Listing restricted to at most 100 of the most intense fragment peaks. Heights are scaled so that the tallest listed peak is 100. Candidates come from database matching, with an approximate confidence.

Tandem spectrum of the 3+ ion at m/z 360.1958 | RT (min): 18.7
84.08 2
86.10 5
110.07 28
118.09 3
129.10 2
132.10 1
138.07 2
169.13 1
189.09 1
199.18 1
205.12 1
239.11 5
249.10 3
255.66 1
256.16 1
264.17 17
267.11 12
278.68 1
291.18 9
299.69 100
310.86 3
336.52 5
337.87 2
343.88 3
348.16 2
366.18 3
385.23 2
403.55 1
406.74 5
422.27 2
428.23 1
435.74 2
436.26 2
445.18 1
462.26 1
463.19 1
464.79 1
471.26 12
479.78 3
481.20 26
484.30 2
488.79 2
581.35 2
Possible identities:
1. HEVDPVRRA 0.99
Chemical formula: C45H75N17O14; Bonds covered: 4 of 8; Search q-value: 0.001; Protein: G1/S-specific cyclin-D2 (CCND2, P30279); Position in protein: 6-14; Species: Homo sapiens; Neutral mass: 1077.566 Da; Stretches of unproven order: P5-A9
Fragment annotation: imm. H 110.07, a2 239.11, b2-18 249.10, b2 267.11, y5-17^2 291.18, y5^2 299.69, b3 366.18, y3-17 385.23, y7^2 406.74, y8-18^2 462.26, b4-18 463.19, y8^2 471.26, b4 481.20, y4-17 484.30, y5-17 581.35

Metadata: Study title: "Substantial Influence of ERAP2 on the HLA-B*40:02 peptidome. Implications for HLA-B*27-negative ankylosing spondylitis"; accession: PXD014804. In terms of species, the sample is from Homo sapiens. Sample conditions: strain: HMy2.C1R transfected with HLA-B*40:02; material: B lymphoblastoid cells; extract: HLA class I-bound peptides (W6/32 immunoaffinity, acid elution). No protease was added before measurement. Instrument: Q Exactive (fragmentation by HCD).